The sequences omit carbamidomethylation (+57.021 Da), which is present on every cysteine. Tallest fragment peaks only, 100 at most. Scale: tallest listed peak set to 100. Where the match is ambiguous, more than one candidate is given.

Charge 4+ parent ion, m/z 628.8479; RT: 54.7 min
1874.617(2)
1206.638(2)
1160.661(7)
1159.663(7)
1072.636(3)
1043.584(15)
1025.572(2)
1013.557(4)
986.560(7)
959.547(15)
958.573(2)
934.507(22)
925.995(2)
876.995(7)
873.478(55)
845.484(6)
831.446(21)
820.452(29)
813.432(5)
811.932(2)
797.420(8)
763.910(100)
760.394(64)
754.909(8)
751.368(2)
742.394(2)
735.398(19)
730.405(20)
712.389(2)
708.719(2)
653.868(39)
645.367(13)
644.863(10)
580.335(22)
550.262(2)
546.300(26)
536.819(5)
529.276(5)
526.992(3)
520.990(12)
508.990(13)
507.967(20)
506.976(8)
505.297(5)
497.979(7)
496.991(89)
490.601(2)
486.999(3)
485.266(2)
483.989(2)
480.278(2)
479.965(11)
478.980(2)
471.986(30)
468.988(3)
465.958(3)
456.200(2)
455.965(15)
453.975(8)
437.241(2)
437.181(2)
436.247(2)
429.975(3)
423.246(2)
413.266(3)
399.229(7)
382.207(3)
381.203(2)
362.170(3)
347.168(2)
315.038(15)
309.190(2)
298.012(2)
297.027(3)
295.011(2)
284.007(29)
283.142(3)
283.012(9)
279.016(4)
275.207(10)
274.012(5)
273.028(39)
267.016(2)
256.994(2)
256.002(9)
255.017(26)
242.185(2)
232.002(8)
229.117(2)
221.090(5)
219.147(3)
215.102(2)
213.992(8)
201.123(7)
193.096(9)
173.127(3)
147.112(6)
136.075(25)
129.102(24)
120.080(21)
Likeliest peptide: KAAQFVDLLGYFSLKTPQTEKK (confidence 99%)
Modifications: none
Chemical formula: C117H186N28O33
Mass error: -4.5 ppm
Bond coverage: 16 of 21
From protein: E3 ubiquitin-protein ligase UBR4 (UBR4, Q5T4S7)
Protein's organism: Homo sapiens
Measured neutral mass: 2511.362 Da
Stretches of unproven order: K1-Q4, P17-Q18, T19-E20
Peak identities:
120.080 → immonium F
129.102 → y1-H2O
136.075 → immonium Y
147.112 → y1
173.127 → SL-CO internal
193.096 → GY-CO internal
201.123 → SL internal
215.102 → VD internal
221.090 → GY internal
229.117 → DL internal
242.185 → LK internal
275.207 → y2
347.168 → AQF internal
362.170 → FVD internal
382.207 → b4-NH3
399.229 → b4
436.247 → y11³⁺
437.241 → b8²⁺
480.278 → y8²⁺
485.266 → b9-NH3²⁺
490.601 → y12³⁺
505.297 → y4
529.276 → b5-NH3
536.819 → y9²⁺
546.300 → b5
580.335 → y10²⁺
644.863 → y11-H2O²⁺
645.367 → b6
653.868 → y11²⁺
712.389 → y6-H2O
730.405 → y6
735.398 → y12²⁺
754.909 → y13-H2O²⁺
760.394 → b7
763.910 → y13²⁺
811.932 → y14-NH3²⁺
820.452 → y14²⁺
831.446 → y7
845.484 → a8
873.478 → b8
876.995 → y15²⁺
925.995 → y16-NH3²⁺
934.507 → y16²⁺
958.573 → a9
959.547 → y8
986.560 → b9
1025.572 → b10-H2O
1043.584 → b10
1072.636 → y9
1159.663 → y10
1160.661 → y10+i
1206.638 → b11

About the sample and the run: The sample was sourced from Homo sapiens. Peptides were generated by digestion with trypsin. Precursor fragmentation: HCD.